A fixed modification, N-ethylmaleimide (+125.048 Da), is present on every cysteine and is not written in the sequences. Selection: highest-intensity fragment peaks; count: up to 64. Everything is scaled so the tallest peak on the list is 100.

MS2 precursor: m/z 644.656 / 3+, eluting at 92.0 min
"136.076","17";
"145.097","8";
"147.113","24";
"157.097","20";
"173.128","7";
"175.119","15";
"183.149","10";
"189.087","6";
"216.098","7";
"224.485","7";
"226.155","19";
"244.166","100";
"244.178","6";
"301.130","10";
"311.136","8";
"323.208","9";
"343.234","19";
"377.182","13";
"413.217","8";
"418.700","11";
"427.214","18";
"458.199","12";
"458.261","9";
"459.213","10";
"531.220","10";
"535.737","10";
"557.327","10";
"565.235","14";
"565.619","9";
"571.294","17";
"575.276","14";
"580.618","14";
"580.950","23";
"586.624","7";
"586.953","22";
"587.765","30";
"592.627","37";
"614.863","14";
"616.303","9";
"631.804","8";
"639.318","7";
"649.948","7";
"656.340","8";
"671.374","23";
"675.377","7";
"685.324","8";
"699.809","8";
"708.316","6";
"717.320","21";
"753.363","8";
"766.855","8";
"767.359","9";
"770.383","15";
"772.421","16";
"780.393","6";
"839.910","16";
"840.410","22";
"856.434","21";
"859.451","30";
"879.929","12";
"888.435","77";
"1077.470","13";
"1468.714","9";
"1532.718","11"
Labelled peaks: y1 (147.113), b2 (157.097), a3 (226.155), y2 (244.166), int(PPK) (323.208), y3 (343.234), y4 (458.261), y5 (557.327), y16³⁺ (592.627), int(PPKGEF) (656.340), y6 (671.374), y7 (772.421), y15²⁺ (839.910), y15²⁺ M+1 (840.410), y16-CH4SO²⁺ (856.434), y8 (859.451), y16-NH3²⁺ (879.929), y16²⁺ (888.435)
Candidate: GVPPKGEFNM[Oxidation]STNVDVPK
Probability correct: 0.99
Modifications: oxidation on M10
Formula: C84H134N22O28S
Calculated mass: 1930.9459 Da
Matched intensity: 48%

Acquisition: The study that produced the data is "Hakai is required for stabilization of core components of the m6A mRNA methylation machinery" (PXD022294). The origin of the sample is Drosophila melanogaster. The study asks how the E3 ubiquitin ligase Hakai contributes to the m6A mRNA methyltransferase complex in Drosophila S2R+ cells. Proteome analyses compared Hakai-depleted cells with lacZ dsRNA control cells using SILAC forward and reverse label swaps, and label-free proteomes were acquired for control knockdowns. Experimental condition: strain: S2R+; material: cells; genotype: control knockdown (lacZ dsRNA). Digestion enzyme: trypsin. The spectra come from Q Exactive Plus, and fragmentation was by HCD.